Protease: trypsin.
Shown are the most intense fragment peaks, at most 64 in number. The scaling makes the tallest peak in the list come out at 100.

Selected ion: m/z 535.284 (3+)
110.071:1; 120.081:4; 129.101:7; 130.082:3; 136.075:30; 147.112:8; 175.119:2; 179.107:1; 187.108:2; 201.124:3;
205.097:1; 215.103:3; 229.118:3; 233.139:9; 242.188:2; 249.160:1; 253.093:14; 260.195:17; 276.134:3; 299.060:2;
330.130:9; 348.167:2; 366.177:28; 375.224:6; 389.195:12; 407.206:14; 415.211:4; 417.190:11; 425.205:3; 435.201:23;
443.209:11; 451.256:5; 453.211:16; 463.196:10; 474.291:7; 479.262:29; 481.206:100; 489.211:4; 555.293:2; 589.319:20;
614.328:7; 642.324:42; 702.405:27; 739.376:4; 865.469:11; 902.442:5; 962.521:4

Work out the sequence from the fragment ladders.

Precursor record: m/z 535.284 | charge 3+ | neutral mass 1602.830 Da.

Starting from water plus a proton (19.018), the y series reads from the C-terminus:
y1 147.112: +128.094 = K
y2 260.195: +113.083 = L/I
y3 375.224: +115.029 = D
y4 474.291: +99.067 = V
y5 589.319: +115.028 = D
y6 702.405: +113.086 = L/I
y7 865.469: +163.064 = Y
y8 962.521: +97.052 = P
Between the last y ion and the whole peptide (MH+): 641.32 = an unread stretch

b ions read from the N-terminal end; the starting point is a proton (1.007):
b2 253.093: +252.086 = a mass that would fit D + H
b3 366.177: +113.084 = L/I
b4 479.262: +113.085 = L/I
b5 642.324: +163.062 = Y
b6 739.376: +97.052 = P
b7 902.442: +163.066 = Y

So far the sequence reads <252.086>LLYPYLDVDLK, with masses in place of the unread parts. L stands for leucine or isoleucine, which have the same mass.

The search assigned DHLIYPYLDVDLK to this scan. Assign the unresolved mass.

DH weighs 252.086, for the gap of 252.086.
Total: 1602.829 Da calculated, 1602.830 Da from the precursor.

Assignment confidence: 99%
Ion assignments: imm H (110.071), y_1-H2O+ (129.101), imm Y (136.075), y_1+ (147.112), internal DV-CO (187.108), internal LD-CO (201.124), internal DV (215.103), internal LD (229.118), y_2-H2O+ (242.188), b_2+ (253.093), y_2+ (260.195), internal DVD (330.130), b_3-H2O+ (348.167), b_3+ (366.177), y_3+ (375.224), y_11+++ (451.256), y_4+ (474.291), b_4+ (479.262), y_5+ (589.319), a_5+ (614.328), b_5+ (642.324), y_6+ (702.405), b_6+ (739.376), y_7+ (865.469), b_7+ (902.442), y_8+ (962.521)